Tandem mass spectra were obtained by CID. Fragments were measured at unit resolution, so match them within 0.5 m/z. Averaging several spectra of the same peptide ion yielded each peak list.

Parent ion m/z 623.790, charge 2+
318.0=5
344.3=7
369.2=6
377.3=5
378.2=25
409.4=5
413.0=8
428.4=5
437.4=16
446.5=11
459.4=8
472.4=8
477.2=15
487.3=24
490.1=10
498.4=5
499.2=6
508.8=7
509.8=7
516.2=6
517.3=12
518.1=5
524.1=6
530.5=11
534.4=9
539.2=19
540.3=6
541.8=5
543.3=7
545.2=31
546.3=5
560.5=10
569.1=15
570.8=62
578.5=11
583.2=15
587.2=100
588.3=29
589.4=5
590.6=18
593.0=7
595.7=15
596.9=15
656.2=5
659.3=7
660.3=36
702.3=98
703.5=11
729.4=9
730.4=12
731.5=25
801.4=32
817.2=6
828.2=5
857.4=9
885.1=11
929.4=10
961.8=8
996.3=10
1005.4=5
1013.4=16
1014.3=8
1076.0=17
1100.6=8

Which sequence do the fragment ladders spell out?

Taking the precursor at m/z 623.790 with its charge of 2+, we get a neutral mass of 1245.565 Da.

y ions, from the C-terminus, starting at water plus a proton (19.018):
y(n) 490.1: +471.1 = a gap of unknown composition
y(n) 587.2: +97.1 = P
y(n) 702.3: +115.1 = D
y(n) 801.4: +99.1 = V
Step from the last y ion to MH+: 445.2 = a gap of unknown composition

b ladder, read from the N-terminal end, beginning with a proton (1.007):
b(n) 545.2: +544.2 = a gap of unknown composition
b(n) 660.3: +115.1 = D
b(n) 1013.4: +353.1 = a gap of unknown composition
b(n) 1100.6: +87.2 = S
From the last b ion to the whole peptide (MH+ - H2O): 128.0 = K/Q

Joining the ladders at b 1013.4 and y 490.1: 255.9 = tentatively K/Q + K/Q

Together the steps give <445.2>VDP<255.9>S(K/Q), with each open stretch written as its mass.

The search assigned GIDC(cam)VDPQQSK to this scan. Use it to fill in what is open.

GIDC(cam) accounts for the 445.2 gap (calc. 445.163).
QQ accounts for the 255.9 gap (calc. 256.117).
Its calculated mass is 1245.566 Da, and the precursor gives 1245.565.

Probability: 0.99
Assigned peaks:
587.2 → y5
702.3 → y6
660.3 → b6
801.4 → y7
545.2 → b5
588.3 → y5 isotope
1013.4 → b9
490.1 → y4
996.3 → b9-NH3
1014.3 → b9 isotope
1100.6 → b10
344.3 → y3-H2O
546.3 → b5 isotope